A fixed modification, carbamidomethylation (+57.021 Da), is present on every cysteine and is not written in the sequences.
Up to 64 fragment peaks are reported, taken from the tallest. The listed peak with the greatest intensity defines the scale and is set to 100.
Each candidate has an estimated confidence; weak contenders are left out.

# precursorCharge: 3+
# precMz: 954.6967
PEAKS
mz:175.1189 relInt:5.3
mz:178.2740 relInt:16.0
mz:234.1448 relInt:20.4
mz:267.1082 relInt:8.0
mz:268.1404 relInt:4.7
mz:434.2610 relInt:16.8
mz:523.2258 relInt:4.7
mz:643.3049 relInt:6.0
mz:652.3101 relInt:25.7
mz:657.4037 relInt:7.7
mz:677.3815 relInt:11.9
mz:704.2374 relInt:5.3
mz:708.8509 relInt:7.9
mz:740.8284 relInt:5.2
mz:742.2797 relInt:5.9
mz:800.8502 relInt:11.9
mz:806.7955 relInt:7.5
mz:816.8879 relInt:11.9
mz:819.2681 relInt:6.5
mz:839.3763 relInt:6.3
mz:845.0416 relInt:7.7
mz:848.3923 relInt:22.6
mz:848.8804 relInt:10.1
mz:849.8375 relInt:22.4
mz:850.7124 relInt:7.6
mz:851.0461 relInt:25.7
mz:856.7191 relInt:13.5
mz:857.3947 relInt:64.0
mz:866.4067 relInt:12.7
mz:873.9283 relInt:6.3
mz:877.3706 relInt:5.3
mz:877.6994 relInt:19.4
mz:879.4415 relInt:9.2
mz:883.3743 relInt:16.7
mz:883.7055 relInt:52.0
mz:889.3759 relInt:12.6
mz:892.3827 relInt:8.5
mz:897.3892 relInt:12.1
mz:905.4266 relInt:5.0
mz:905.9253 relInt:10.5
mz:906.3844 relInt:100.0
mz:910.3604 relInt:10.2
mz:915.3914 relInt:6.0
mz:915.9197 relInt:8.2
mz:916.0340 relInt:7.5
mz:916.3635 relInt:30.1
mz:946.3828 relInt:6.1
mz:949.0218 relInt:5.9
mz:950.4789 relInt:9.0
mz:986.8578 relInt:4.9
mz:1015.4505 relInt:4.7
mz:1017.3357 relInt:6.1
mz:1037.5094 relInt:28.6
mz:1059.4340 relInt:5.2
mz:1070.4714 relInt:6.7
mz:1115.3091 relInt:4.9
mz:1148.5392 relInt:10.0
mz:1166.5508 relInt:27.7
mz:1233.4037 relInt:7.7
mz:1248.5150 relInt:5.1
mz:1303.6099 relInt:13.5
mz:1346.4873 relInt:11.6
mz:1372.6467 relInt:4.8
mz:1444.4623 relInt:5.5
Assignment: QRGS[Phospho]ET[Phospho]DT[Phospho]DSEIHESASDKDSLSK 0.90 / QRGS[Phospho]ET[Phospho]DTDS[Phospho]EIHESASDKDSLSK 0.05
Localization is not certain.
Modified residues: phosphorylation on S4, phosphorylation on T6 and phosphorylation on T8
Elemental formula: C103H171N32O57P3
Marked peaks, assuming the first:
* 234.1448 = y2
* 268.1404 = b2-NH3
* 434.2610 = y4
* 643.3049 = y12-H2O^2+
* 652.3101 = y12^2+
* 677.3815 = y6
* 708.8509 = y13^2+
* 816.8879 = y15^2+
* 879.4415 = y8
* 915.9197 = y17-H3PO4^2+
* 949.0218 = precursor-NH3^3+
* 950.4789 = y9
* 986.8578 = b17-H3PO4^2+
* 1037.5094 = y10
* 1148.5392 = y11-H2O
* 1166.5508 = y11
* 1303.6099 = y12

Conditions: The study's record names Saccharomyces cerevisiae and Homo sapiens. These spectra were measured on Orbitrap Fusion Lumos.